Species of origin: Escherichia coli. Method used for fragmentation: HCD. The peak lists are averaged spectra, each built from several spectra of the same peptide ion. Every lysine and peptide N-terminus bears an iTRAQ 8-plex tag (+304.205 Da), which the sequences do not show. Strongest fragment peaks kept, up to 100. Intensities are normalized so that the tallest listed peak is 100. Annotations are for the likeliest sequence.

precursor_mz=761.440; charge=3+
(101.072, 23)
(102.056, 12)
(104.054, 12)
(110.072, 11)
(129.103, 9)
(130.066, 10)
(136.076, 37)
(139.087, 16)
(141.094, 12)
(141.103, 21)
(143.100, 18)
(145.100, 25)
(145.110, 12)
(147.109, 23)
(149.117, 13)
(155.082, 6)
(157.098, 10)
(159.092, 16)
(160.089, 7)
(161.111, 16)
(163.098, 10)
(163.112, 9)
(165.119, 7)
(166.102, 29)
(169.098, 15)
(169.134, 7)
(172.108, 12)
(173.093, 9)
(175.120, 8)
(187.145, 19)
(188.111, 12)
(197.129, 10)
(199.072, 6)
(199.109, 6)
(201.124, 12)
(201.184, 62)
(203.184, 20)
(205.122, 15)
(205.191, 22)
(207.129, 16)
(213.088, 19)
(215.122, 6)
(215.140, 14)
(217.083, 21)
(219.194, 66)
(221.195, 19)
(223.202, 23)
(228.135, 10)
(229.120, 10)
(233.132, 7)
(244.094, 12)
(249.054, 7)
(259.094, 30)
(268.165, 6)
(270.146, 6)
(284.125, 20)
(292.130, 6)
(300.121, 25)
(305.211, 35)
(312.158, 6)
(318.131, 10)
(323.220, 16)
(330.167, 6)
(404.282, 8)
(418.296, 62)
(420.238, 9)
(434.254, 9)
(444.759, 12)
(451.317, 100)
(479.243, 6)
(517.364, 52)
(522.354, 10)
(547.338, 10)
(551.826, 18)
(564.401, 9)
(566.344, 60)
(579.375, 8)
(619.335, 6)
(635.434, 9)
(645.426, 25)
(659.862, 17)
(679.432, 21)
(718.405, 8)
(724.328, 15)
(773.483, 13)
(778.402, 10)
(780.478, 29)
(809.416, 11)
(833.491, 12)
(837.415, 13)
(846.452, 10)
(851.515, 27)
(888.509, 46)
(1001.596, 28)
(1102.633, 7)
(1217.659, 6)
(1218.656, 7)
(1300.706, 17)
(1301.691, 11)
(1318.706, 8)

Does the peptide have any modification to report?
None to report.

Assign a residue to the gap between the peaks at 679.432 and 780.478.
Spacing 101.046 -> threonine (T), residue mass 101.048.

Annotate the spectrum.
451.32 (y1 +K), 566.34 (y2 +D), 679.43 (y3 +L), 780.48 (y4 +T), 851.52 (y5 +A), 418.30 (b1 +L), 517.36 (b2 +V), 645.43 (b3 +Q), 773.48 (b4 +Q), 888.51 (b5 +D), 1001.60 (b6 +L), 1102.63 (b7 +T), 1217.66 (b8 +D), 1318.71 (b9 +T), 833.49 (y5-H2O), 1300.71 (b9-H2O), 1301.69 (b9-NH3), 300.12 (internal TDT-H2O), 312.16 (internal DLT-H2O), 318.13 (internal TDT), 330.17 (internal DLT), 101.07 (Imm-Q), 305.21 (intact tag), 1218.66 (b8+i)

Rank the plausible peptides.
  LVQQDLTDTLATLDK 99%

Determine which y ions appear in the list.
y1, y2, y3, y4 and y5.

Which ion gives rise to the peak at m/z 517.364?
mz=517.364; ion=b2; description=the first 2 residues (LV), charge 1+